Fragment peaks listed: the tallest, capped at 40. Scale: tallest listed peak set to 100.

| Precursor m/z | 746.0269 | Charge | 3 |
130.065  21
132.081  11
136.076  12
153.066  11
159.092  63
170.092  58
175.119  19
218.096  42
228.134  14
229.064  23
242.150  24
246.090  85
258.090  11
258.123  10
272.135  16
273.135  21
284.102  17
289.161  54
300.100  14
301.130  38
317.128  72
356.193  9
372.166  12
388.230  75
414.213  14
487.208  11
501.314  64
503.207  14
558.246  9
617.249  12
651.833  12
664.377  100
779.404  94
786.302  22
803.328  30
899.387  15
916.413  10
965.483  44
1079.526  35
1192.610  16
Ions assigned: 175.119 is y1 +R | 289.161 is y2 +N | 388.230 is y3 +V | 501.314 is y4 +L | 664.377 is y5 +Y | 779.404 is y6 +D | 965.483 is y7 +W | 1079.526 is y8 +N | 1192.610 is y9 +L | 246.090 is b2 +NM | 317.128 is b3 +A | 503.207 is b4 +W | 617.249 is b5 +N | 803.328 is b6 +W | 916.413 is b7 +I | 272.135 is y2-NH3 | 651.833 is y10-H2O²⁺ | 229.064 is b2-NH3 | 300.100 is b3-NH3 | 786.302 is b6-NH3 | 899.387 is b7-NH3 | 218.096 is a2 | 228.134 is internal LN | 242.150 is internal IQ | 258.123 is internal AW | 273.135 is internal WN-CO | 301.130 is internal WN | 356.193 is internal QLN | 372.166 is internal AWN | 414.213 is internal NWI | 487.208 is internal WNW | 558.246 is internal AWNW | 136.076 is Imm-Y | 159.092 is Imm-W
Top hit: NMAWNWIQLNWDYLVNR, probability 99%
Formula: C104H146N28O26S; Precursor error: -4.2 ppm; Matched intensity: 90%; Bonds covered: 15 of 16; Protein: Glutamyl aminopeptidase (ENPEP, Q07075); Organism: Homo sapiens

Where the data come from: In terms of species, the sample is from Homo sapiens. Protease: trypsin. Tandem mass spectra were obtained by HCD.